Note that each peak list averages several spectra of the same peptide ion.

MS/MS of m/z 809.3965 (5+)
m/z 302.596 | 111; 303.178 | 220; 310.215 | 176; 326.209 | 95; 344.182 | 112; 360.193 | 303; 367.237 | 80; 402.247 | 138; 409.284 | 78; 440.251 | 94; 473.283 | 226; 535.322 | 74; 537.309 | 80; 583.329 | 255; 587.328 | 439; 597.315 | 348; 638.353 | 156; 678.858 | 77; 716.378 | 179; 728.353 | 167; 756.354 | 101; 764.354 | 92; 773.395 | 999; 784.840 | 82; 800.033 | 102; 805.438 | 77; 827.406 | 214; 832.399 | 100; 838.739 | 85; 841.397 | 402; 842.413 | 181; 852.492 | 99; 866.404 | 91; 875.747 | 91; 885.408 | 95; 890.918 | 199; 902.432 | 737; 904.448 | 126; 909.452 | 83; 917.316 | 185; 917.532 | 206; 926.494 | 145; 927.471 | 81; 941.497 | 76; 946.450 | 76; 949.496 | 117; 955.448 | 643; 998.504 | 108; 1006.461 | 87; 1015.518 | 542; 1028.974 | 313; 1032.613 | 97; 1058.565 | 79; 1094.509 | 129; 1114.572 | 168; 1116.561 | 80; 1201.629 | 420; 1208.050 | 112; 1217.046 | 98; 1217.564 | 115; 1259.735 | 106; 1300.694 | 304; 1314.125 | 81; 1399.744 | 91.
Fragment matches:
- y2 +QR, 303.178
- y3 +V, 402.247
- y4 +A, 473.283
- b13^2, 756.354
- b14^2 +G, 784.840
- b15^2 +L, 841.397
- b16^2 +V, 890.918
- b17^2 +E, 955.448
- b18^2 +F, 1028.974
- b19^2 +M, 1094.509
- b22^2 +TSG, 1217.046
- y8-18, 885.408
- y9-18, 998.504
- y20-18^2, 1058.565
- b15-18^2, 832.399
- b17-18^2, 946.450
- b22-18^2, 1208.050
- internal PIV, 310.215
- internal GPIV, 367.237
- internal PIVV, 409.284
- b22^2 13C, 1217.564
Peptide: GFYAEHDGKPFFDGLVEFMTSGPIVVSVLEGEN[Deamidated]AVQR (0.90)
Matched intensity: 30%; Backbone bonds with an ion: 11 of 36; Protein match: Nucleoside diphosphate kinase (ndk, P0A763); Residues: 49-85; Protein's organism: Escherichia coli; Order not shown by the fragments: G1-D13, T20-G22, P23-N33, Q36-R37

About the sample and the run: The sample derives from Escherichia coli. The technique used to fragment the peptides was HCD.